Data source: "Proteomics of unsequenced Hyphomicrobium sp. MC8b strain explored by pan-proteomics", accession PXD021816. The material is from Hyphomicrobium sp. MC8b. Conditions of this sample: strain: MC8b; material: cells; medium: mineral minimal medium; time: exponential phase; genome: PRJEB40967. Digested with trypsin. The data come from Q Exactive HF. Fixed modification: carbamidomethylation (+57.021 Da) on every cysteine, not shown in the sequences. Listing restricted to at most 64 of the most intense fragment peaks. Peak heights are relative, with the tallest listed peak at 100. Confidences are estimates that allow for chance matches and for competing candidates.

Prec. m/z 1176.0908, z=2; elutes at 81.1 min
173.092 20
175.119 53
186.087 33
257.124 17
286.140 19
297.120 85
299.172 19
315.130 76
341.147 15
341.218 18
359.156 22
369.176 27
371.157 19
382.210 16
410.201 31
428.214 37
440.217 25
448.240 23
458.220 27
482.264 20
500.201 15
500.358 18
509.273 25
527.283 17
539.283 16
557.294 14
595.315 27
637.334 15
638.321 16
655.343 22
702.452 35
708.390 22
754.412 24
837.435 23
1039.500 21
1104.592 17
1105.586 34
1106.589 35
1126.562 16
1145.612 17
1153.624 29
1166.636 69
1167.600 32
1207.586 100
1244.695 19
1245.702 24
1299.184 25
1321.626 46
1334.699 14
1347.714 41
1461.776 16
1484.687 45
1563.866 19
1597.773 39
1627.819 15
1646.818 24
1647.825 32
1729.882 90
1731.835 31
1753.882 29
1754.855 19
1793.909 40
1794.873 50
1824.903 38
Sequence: EGQLVAGVIYNPASDELFTAEK (99%)
PTMs: none | Elemental formula: C105H163N25O36 | Precursor mass error: -0.9 ppm | Measured neutral mass: 2350.167 Da
Fragment ions:
448.24  y4
595.32  y5
708.39  y6
837.44  y7
1039.50  y9
1207.59  y11
1321.63  y12
1484.69  y13
1597.77  y14
1753.88  y16
1824.90  y17
315.13  b3
428.21  b4
527.28  b5
655.34  b7
754.41  b8
297.12  b3-H2O
410.20  b4-H2O
509.27  b5-H2O
637.33  b7-H2O
638.32  b7-NH3
173.09  internal TA
186.09  internal GQ
299.17  internal GQL
341.22  internal QLV
371.16  internal PASD
500.20  internal PASDE